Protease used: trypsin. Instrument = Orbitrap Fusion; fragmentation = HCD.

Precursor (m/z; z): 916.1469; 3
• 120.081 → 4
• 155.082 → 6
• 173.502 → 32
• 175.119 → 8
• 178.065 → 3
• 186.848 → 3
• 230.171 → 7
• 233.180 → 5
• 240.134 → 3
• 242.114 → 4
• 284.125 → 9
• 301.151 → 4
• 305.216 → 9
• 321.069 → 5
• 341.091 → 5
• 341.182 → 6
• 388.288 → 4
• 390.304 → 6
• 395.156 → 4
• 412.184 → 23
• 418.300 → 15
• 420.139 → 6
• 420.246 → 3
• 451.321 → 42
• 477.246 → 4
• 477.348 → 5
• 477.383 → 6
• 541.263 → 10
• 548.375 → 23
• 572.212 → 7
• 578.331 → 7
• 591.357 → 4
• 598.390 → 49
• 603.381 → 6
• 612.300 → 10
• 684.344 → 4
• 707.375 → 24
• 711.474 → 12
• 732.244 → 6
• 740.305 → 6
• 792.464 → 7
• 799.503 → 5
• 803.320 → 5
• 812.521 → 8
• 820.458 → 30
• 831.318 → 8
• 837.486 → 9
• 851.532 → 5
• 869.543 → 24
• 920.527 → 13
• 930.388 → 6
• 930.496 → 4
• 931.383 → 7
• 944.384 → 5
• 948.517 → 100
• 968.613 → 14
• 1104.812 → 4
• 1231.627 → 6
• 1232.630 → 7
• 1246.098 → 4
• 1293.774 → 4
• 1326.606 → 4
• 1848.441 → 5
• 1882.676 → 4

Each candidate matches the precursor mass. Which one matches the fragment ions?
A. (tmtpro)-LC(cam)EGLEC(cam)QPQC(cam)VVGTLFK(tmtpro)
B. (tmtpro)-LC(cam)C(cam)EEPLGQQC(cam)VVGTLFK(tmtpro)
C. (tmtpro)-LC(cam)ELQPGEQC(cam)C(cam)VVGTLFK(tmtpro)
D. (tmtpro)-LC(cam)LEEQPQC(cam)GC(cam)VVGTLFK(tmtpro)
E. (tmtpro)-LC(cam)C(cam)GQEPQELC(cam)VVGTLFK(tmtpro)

Answer: C
b and y ions matched to peaks: 9 for A, 8 for B, 12 for C, 9 for D and 8 for E.

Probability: 99%
Peaks accounted for: 120.081: imm F, 155.082: internal-PG, 284.125: internal-PGE, 305.216: cleaved tag, 321.069: internal-C(cam)C(cam), 390.304: a1, 412.184: internal-QPGE, 418.300: b1, 420.139: internal-C(cam)C(cam)V, 451.321: y1, 572.212: internal-PGEQC(cam), 578.331: b2, 598.390: y2, 707.375: b3, 711.474: y3, 732.244: internal-PGEQC(cam)C(cam), 792.464: a4, 812.521: y4, 820.458: b4, 851.532: y5-H2O, 869.543: y5, 920.527: a5, 948.517: b5, 968.613: y6, 1231.627: b8, 1232.630: b8 isotope